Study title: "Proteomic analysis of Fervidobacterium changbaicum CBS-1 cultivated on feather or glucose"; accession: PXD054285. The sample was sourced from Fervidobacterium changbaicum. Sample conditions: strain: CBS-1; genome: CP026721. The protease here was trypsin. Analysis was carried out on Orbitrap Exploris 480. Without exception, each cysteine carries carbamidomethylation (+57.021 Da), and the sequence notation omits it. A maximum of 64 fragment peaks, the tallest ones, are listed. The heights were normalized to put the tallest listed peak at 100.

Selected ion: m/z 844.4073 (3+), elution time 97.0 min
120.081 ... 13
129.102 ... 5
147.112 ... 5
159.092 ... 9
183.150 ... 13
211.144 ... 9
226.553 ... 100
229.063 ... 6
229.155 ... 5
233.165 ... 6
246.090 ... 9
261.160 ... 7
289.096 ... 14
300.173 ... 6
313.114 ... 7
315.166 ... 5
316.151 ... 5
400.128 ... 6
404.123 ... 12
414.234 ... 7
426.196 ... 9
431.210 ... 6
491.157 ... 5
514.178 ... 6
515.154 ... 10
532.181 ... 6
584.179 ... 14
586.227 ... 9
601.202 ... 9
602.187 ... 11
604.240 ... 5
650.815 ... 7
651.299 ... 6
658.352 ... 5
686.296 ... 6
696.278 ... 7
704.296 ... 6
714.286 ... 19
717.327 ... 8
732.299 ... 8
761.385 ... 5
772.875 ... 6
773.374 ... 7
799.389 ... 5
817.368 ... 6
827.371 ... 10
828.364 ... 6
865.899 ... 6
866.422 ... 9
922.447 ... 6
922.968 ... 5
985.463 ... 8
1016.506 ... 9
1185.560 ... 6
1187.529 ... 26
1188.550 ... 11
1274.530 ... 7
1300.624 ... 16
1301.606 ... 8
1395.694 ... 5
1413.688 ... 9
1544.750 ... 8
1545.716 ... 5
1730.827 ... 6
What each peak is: y1-H2O 129.10; y1 147.11; immonium W 159.09; b2-NH3 229.06; b2 246.09; y3-NH3 315.17; internal-ISD 316.15; internal-LWM 431.21; y12(2+) 650.82; y7 761.39; y14(2+) 772.88; y14(2+)+i 773.37; y15(2+) 865.90; y16(2+) 922.45; y9 985.46; y11 1187.53; y12 1300.62; y13-H2O 1395.69; y13 1413.69; y14 1544.75; y15 1730.83
What it could be:
- MNQSNLLWMIISDSHDNISNAK (confidence 0.90)
Modified residues: none; Molecular formula: C107H171N31O36S2; Matched intensity: 27%; Bond coverage: 10 of 21; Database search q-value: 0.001